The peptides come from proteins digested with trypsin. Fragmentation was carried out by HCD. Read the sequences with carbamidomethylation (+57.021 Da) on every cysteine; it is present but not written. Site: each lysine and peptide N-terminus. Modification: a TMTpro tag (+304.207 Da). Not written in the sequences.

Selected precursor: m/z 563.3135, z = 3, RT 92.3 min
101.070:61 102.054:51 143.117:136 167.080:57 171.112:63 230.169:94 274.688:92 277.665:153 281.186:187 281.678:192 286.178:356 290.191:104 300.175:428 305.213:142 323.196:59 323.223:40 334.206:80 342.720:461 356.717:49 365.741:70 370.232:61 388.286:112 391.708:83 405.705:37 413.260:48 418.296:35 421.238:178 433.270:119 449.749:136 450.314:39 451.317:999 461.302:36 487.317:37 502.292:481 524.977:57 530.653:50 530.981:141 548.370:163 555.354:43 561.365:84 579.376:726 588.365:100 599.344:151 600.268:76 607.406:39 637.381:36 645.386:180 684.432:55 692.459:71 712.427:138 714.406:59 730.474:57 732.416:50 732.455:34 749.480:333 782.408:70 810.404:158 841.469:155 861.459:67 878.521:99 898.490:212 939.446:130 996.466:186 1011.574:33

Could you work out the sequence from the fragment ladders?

The neutral mass calculated from the precursor m/z 563.3135 and charge 3+ is 1686.919 Da.

y ladder as read from the C-terminus, with water plus a proton (19.018) as the base:
y1 451.317: +432.299 = K(+304.21)
y2 579.376: +128.059 = Q
y3 692.459: +113.083 = L/I
y4 749.480: +57.021 = G
y5 878.521: +129.041 = E
Step from the final y ion to the whole peptide (MH+): 809.40 = a gap (residues unknown)

b ions, from the N-terminus, starting at a proton (1.007):
b1 433.270: +432.263 = Q with the terminal +304.21
b2 600.268: +166.998 = S(+79.97)
b4 810.404: +210.136 = a gap that may be L/I + P (this step gives no order)
b5 939.446: +129.042 = E
b6 996.466: +57.020 = G
Mass difference, last b ion to MH+ minus H2O: 673.45 = a gap (residues unknown)

These singly charged ions give only part of the sequence: QS[+79.9663][210.136]EGLQK. Each L may be isoleucine.

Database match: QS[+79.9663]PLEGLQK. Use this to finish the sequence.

The gap of 210.136 is PL, calculated 210.137.
Whole peptide: calculated 1686.920 Da, measured 1686.919.

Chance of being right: 0.99
Labelled peaks: 451.317 (y1), 579.376 (y2), 290.191 (y2++), 692.459 (y3), 749.480 (y4), 878.521 (y5), 433.270 (b1), 600.268 (b2), 810.404 (b4), 939.446 (b5), 996.466 (b6), 561.365 (y2-H2O), 281.678 (y2-NH3++), 732.455 (y4-NH3), 502.292 (b2-H3PO4), 599.344 (b3-H3PO4), 712.427 (b4-H3PO4), 841.469 (b5-H3PO4), 898.490 (b6-H3PO4), 1011.574 (b7-H3PO4), 782.408 (a4), 530.653 (prec-H3PO4+++), 143.117 (GL-CO internal), 171.112 (GL internal), 101.070 (Imm-Q), 102.054 (Imm-E), 305.213 (whole tag)